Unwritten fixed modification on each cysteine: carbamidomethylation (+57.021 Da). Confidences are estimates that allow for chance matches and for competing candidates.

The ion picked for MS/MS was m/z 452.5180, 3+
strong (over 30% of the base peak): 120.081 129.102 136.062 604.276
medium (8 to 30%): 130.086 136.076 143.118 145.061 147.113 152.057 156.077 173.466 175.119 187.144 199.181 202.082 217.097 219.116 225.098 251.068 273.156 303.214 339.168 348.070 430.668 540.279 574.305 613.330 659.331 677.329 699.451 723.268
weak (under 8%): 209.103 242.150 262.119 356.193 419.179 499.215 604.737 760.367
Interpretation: FNFSHGDHEEH, 80%; something else, 20%
Annotated peaks:
156.077,y1
723.268,y6
430.668,y7^2
604.737,y10^2
262.119,b2
120.081,imm. F

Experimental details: Proteolysis was carried out with trypsin. The mass spectrometer used was Orbitrap Fusion, with HCD as the fragmentation method.